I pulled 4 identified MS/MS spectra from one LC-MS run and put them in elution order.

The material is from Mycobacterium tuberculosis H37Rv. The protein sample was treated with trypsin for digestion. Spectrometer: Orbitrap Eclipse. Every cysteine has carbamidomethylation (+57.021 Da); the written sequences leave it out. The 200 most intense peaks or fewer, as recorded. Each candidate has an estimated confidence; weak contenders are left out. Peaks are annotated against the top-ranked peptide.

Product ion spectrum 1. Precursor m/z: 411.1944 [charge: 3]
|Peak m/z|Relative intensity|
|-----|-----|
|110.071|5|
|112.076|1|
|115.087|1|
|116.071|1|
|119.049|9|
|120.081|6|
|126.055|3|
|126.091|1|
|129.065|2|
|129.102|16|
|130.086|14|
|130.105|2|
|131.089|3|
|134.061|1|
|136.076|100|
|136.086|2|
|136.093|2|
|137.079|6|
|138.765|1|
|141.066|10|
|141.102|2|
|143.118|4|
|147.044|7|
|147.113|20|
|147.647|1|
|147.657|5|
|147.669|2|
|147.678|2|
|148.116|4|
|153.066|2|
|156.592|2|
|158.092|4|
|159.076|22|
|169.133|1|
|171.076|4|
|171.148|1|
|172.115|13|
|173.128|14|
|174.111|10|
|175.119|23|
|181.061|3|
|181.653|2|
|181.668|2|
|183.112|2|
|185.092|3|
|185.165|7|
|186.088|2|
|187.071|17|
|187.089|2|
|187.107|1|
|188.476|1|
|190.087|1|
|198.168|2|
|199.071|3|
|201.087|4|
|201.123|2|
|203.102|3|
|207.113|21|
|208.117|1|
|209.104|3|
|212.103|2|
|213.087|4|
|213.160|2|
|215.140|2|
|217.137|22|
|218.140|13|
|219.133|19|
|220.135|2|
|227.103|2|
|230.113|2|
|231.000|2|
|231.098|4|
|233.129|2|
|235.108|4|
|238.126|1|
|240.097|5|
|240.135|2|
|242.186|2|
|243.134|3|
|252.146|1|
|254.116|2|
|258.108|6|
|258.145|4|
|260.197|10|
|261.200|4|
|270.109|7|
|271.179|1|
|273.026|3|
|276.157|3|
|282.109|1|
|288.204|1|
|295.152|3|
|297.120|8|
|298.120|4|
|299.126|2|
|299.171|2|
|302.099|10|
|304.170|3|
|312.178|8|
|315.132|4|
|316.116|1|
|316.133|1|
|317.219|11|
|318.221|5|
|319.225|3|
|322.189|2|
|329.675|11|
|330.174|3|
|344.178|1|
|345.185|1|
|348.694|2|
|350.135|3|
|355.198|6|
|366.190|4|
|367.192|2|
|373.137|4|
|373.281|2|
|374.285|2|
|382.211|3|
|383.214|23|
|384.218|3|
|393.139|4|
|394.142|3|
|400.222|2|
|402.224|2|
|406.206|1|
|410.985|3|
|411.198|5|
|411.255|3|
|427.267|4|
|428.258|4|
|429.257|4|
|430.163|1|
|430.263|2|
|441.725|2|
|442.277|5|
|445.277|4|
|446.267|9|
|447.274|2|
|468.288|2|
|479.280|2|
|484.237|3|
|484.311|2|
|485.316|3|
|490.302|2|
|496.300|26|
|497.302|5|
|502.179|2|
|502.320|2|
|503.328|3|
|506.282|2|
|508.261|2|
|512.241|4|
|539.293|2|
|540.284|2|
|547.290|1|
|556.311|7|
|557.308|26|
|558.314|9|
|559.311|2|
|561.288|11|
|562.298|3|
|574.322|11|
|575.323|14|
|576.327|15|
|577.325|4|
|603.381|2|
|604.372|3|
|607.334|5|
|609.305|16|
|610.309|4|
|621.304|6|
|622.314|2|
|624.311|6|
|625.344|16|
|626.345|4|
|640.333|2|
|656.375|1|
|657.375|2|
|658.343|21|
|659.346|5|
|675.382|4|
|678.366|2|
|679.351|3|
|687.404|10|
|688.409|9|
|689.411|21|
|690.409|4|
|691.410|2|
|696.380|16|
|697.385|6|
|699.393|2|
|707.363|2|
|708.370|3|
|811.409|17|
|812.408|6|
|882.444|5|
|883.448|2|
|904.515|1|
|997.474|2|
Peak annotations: 175.119 [y1], 312.178 [y2], 156.592 [y2^2], 383.214 [y3], 496.300 [y4], 625.344 [y5], 696.380 [y6], 348.694 [y6^2], 811.409 [y7], 406.206 [y7^2], 882.444 [y8], 441.725 [y8^2], 997.474 [y9], 235.108 [b2], 350.135 [b3], 158.092 [y1-NH3], 295.152 [y2-NH3], 366.190 [y3-NH3], 607.334 [y5-H2O], 304.170 [y5-H2O^2], 678.366 [y6-H2O], 679.351 [y6-NH3], 207.113 [a2], 411.198 [precursor^3], 258.108 [ADA internal], 302.099 [DAD internal], 316.116 [DAE internal], 322.189 [LAH internal], 373.137 [ADAD internal], 110.071 [imm. H], 136.076 [imm. Y], 137.079 [imm. Y iso1], 208.117 [a2 iso1], 367.192 [y3-NH3 iso1], 384.218 [y3 iso1], 497.302 [y4 iso1], 626.345 [y5 iso1], 697.385 [y6 iso1], 812.408 [y7 iso1], 883.448 [y8 iso1]
Leading candidate: YADADAELAHR [99%]
Matched intensity: 32% | Residues whose order the peaks leave open: Y1-A2
Likely co-fragmented peptide: MIEQGLK, charge 2, m/z 409.73; its peaks: 147.113 [y1], 260.197 [y2], 317.219 [y3], 445.277 [y4], 574.322 [y5], 687.404 [y6]

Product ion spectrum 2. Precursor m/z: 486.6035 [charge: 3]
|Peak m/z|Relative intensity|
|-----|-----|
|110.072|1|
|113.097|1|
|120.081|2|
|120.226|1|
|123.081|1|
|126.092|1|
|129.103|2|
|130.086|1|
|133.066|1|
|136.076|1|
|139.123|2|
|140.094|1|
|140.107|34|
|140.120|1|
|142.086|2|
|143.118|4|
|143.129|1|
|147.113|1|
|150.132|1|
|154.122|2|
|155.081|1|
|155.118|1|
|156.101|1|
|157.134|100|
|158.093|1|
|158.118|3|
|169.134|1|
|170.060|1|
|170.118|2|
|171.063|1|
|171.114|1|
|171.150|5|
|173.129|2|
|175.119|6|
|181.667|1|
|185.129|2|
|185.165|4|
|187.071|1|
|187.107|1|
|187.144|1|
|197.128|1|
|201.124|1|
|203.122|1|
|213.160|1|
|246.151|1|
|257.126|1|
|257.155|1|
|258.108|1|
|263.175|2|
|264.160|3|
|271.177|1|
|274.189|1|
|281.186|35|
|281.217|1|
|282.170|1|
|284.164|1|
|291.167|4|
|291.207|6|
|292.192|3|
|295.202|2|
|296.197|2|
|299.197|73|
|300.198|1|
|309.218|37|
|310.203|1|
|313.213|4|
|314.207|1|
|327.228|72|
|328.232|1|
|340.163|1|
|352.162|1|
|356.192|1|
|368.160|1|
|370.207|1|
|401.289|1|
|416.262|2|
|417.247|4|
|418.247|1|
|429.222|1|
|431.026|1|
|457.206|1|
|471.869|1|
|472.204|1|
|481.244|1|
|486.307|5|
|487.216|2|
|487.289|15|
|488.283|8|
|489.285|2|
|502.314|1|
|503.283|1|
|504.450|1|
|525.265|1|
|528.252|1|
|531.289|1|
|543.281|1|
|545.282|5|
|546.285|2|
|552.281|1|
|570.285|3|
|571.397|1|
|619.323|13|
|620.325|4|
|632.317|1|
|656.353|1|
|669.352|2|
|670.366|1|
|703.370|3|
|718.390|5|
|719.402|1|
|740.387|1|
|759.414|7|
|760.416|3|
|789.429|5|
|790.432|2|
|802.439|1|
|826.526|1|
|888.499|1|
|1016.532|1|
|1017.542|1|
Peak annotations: 175.119 [y1], 416.262 [y4], 531.289 [y5], 703.370 [y7], 802.439 [y8], 543.281 [b6], 656.353 [b7], 158.093 [y1-NH3], 670.366 [y14-NH3^2], 525.265 [b6-H2O]
Leading candidate: TGGIDVLVATDVAAR [90%]
Matched intensity: 3% | Residues whose order the peaks leave open: T1-V6, A9-T10, V12-A14
Likely co-fragmented peptide: IAEGAGAVAVMALER, charge 3, m/z 486.60; its peaks: 185.129 [b2], 417.247 [y3], 488.283 [y4], 570.285 [b7], 619.323 [y5], 669.352 [b8], 718.390 [y6], 789.429 [y7], 888.499 [y8]

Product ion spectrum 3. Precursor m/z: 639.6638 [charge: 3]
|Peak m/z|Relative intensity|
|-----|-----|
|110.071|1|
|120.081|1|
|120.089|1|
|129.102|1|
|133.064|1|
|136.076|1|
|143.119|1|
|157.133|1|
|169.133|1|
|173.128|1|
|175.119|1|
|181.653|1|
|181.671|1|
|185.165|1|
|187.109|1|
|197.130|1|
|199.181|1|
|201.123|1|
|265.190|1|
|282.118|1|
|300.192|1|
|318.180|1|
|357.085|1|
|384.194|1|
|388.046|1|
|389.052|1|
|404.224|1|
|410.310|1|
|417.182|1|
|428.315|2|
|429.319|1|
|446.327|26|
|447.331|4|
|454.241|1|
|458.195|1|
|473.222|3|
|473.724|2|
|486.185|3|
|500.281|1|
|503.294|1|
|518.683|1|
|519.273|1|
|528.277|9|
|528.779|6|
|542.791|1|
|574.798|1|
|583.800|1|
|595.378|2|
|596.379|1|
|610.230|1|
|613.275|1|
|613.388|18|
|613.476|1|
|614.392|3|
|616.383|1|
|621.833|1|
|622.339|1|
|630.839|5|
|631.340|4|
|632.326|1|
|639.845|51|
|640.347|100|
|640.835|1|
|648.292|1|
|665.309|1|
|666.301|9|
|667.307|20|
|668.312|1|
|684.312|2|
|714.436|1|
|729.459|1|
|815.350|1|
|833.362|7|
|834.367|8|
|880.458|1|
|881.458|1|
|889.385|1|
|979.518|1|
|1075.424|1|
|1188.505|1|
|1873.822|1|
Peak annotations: 175.119 [y1], 404.224 [y4], 503.294 [y5], 616.383 [y6], 729.459 [y7], 889.385 [b8], 1075.424 [b10], 1188.505 [b11], 201.123 [a2]
Leading candidate: LDDGCTINADLLLVATGR [90%]
Matched intensity: 2% | Residues whose order the peaks leave open: L1-N8, A9-D10, A15-G17

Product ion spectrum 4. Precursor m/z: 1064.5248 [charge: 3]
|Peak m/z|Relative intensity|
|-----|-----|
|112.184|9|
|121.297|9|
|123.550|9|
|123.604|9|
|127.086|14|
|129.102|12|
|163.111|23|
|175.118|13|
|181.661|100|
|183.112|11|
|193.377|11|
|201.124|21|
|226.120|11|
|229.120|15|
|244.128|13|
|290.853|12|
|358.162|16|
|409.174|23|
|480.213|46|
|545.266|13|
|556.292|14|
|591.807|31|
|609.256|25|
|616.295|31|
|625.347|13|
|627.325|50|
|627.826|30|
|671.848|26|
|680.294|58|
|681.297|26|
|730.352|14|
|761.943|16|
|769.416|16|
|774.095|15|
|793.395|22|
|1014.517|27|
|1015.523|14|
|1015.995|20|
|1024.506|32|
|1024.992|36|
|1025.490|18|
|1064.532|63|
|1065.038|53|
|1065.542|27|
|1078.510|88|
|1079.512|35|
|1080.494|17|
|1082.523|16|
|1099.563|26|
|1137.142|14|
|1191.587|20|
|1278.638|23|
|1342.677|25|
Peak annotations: 409.174 [y3], 480.213 [y4], 609.256 [y5], 680.294 [y6], 1078.510 [y10], 1191.587 [y11], 1278.638 [y12], 1082.523 [y22^2], 229.120 [b2], 358.162 [b3], 1099.563 [b10], 1342.677 [b13], 671.848 [b13^2], 129.102 [y1-H2O], 244.128 [y2-H2O], 616.295 [y6-CH4SO], 1014.517 [y10-CH4SO], 591.807 [b11-H2O^2], 627.325 [b12-H2O^2], 201.124 [a2], 1064.532 [precursor^3], 627.826 [b12-H2O^2 iso1], 681.297 [y6 iso1], 1015.523 [y10-CH4SO iso1], 1079.512 [y10 iso1]
Leading candidate: EVETKEQIAATAAISAGDQSIGDLIAEAM[+15.9949]DK [90%]
Matched intensity: 57% | Residues whose order the peaks leave open: E1-V2, T4-A9, T11-A13, I14-Q19, G22-I25, M29-K31